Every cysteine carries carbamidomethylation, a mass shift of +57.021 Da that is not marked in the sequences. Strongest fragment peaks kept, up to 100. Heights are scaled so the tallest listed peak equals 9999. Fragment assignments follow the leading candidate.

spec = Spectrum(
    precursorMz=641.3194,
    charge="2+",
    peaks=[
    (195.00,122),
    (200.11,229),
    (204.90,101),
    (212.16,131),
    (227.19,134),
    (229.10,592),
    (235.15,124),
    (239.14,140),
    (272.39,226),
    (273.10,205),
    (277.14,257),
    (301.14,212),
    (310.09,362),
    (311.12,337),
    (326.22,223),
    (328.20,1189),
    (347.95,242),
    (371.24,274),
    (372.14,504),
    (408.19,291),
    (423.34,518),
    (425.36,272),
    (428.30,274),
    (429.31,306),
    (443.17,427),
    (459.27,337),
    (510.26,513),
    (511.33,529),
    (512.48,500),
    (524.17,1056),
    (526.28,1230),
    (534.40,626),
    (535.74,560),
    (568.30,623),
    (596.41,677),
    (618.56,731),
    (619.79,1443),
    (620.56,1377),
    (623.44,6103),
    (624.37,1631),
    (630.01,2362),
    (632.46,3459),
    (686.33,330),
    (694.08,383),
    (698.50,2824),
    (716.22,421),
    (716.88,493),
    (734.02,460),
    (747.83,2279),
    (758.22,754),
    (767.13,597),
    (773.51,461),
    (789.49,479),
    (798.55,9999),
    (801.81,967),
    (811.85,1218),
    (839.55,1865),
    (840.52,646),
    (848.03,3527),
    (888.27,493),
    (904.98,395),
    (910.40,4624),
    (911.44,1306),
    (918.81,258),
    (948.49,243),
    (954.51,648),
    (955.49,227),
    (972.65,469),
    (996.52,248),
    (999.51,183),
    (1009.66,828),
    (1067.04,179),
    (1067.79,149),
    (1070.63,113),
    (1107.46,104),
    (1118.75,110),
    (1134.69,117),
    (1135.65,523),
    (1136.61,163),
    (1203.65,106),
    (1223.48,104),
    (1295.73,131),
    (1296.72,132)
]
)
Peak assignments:
y(2)+ 310.09
y(3)+ 423.34
y(4)+ 524.17
y(7)+ 839.55
y(8)+ 910.40
y(9)+ 1009.66
b(3)+ 273.10
b(4)+ 372.14
b(5)+ 443.17
b(8)+ 758.22
b(11)+ 1135.65
b(5)-H2O+ 425.36
b(10)-H2O+ 954.51
precursor-H2O++ 632.46
y(7)+ iso1 840.52
y(8)+ iso1 911.44
b(11)+ iso1 1136.61
Hits:
* GSQVADEATIYK	very strong
Modifications: none; Elemental formula: C55H88N14O21; Share of listed intensity explained: 26%; Backbone bonds with an ion: 7 of 11; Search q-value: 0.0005; Protein: ATP-dependent helicase/deoxyribonuclease subunit B (addB, A6QFH7); Position in protein: 1067-1078; Protein's organism: Staphylococcus aureus; Precursor neutral mass: 1280.624 Da

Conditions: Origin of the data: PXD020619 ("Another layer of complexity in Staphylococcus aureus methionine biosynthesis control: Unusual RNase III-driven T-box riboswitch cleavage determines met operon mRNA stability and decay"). Sampled organism(s): Staphylococcus aureus subsp. aureus str. Newman. Conditions of this sample: strain: Newman; material: cells; medium: chemically defined medium without methionine; treatment: methionine addition after methionine deprivation; dose: 10 mM methionine. The proteins were cleaved with trypsin. Low-resolution MS/MS; allow 0.5 m/z on fragment masses.